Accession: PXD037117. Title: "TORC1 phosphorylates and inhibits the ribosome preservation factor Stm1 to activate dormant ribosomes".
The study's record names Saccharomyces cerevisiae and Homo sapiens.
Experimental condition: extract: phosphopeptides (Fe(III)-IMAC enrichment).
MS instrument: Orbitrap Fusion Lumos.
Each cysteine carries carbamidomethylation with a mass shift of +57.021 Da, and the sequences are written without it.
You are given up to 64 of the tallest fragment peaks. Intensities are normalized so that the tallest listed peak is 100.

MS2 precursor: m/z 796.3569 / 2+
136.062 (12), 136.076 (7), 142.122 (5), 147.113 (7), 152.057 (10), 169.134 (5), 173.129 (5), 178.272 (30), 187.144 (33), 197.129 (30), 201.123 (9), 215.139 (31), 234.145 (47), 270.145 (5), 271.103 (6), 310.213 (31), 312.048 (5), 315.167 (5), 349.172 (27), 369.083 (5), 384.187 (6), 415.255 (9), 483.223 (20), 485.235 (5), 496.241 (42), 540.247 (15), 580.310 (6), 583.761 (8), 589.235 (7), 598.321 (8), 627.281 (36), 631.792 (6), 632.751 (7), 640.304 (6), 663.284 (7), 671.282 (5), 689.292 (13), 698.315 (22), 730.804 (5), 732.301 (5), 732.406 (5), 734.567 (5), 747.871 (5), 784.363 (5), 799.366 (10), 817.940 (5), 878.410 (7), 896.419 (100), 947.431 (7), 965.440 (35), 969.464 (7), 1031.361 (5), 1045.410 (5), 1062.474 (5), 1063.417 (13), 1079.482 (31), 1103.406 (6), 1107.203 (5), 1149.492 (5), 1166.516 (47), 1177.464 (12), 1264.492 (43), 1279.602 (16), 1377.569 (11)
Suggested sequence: LTLSNS[+79.9663]PTAMFDSK, 99%
PTMs: phosphorylation on S6
Calculated mass: 1590.7001 Da
Mass error: -0.5 ppm
Measured neutral mass: 1590.699 Da
Order not fixed by the main ion series: L1-T2
Marked peaks:
- 147.113: y1
- 234.145: y2
- 349.172: y3
- 496.241: y4
- 627.281: y5
- 698.315: y6
- 799.366: y7
- 896.419: y8
- 1063.417: y9
- 1177.464: y10
- 589.235: y10^2+
- 1264.492: y11
- 632.751: y11^2+
- 1377.569: y12
- 689.292: y12^2+
- 215.139: b2
- 415.255: b4
- 965.440: b9
- 878.410: y8-H2O
- 1045.410: y9-H2O
- 483.223: y9-H3PO4^2+
- 540.247: y10-H3PO4^2+
- 1166.516: y11-H3PO4
- 583.761: y11-H3PO4^2+
- 1279.602: y12-H3PO4
- 640.304: y12-H3PO4^2+
- 730.804: y13-H2O^2+
- 197.129: b2-H2O
- 310.213: b3-H2O
- 598.321: b6-H3PO4
- 947.431: b9-H2O
- 187.144: a2
- 173.129: internal LS-CO
- 201.123: internal LS
- 270.145: internal PTA
- 315.167: internal LSN
- 369.083: internal SNS[+79.9663]
- 663.284: internal PTAMFD